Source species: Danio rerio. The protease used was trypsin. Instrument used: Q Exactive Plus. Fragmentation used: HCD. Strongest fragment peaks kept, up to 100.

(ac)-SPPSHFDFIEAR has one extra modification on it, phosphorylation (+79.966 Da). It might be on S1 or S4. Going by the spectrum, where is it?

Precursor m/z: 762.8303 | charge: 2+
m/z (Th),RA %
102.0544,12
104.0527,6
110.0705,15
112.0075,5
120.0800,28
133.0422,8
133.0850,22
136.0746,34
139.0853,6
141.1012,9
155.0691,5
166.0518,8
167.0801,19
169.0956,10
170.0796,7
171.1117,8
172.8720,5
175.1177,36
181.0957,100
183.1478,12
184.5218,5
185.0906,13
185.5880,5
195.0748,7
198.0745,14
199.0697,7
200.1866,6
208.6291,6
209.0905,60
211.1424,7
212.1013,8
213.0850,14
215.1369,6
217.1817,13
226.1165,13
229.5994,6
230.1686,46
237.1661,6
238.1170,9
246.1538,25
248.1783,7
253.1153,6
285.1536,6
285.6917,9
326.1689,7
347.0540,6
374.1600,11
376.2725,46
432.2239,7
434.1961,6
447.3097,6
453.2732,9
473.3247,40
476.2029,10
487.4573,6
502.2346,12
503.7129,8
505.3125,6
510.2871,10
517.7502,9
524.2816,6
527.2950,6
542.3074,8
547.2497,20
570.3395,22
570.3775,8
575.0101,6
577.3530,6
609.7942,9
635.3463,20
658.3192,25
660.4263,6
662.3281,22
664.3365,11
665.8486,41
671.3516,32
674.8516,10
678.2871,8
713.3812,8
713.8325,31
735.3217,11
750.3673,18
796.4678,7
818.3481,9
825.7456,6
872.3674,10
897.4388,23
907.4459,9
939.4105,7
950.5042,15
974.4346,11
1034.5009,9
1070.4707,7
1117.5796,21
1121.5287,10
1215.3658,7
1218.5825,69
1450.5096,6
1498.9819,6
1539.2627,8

The site of modification is S1; the peptide is (ac)-S(ph)PPSHFDFIEAR. ion(s): y11(2+) at 658.3192, y9 at 1121.5287 and y10 at 1218.5825 | fits: S1 | does not fit: S4.

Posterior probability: 99%
Labelled peaks: 102.0544: immonium E, 110.0705: immonium H, 120.0800: immonium F, 175.1177: y1, 209.0905: b2-H3PO4, 246.1538: y2, 517.7502: y8(2+), 609.7942: y10(2+), 635.3463: y5, 658.3192: y11(2+), 713.8325: parent-H3PO4(2+), 750.3673: y6, 897.4388: y7, 1034.5009: y8, 1121.5287: y9, 1218.5825: y10